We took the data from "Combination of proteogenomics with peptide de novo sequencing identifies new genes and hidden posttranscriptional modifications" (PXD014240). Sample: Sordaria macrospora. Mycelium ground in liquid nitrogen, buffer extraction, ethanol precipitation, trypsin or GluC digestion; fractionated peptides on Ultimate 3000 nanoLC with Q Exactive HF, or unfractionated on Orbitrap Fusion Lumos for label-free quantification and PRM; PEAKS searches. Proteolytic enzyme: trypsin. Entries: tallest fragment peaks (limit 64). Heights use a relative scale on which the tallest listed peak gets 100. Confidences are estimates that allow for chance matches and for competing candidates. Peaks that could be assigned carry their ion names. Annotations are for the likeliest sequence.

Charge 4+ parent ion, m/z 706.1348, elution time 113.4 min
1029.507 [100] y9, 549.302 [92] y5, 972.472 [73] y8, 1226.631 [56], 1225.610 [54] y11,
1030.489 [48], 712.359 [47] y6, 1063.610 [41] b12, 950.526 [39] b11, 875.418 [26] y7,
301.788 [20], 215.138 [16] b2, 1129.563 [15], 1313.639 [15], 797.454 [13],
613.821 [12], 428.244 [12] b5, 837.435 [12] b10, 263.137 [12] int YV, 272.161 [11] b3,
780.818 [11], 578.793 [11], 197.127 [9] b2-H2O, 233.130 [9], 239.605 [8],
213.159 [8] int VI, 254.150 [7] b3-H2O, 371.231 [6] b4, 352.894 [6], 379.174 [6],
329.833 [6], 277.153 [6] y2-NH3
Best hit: TLGVGPPGSALLYVIASPVGPYYPTGFK (90%)
Chemical formula: C136H205N29O36
Share of listed intensity explained: 71%
From protein: Branched-chain-amino-acid aminotransferase (SMACR_03391, A0A8S8ZV85)
Protein positions: 186-213
Organism: Sordaria macrospora
Observed mass: 2820.510 Da
Order taken from the database: T1-L2, P6-A10, Y13-S17, P18-V19, P24-K28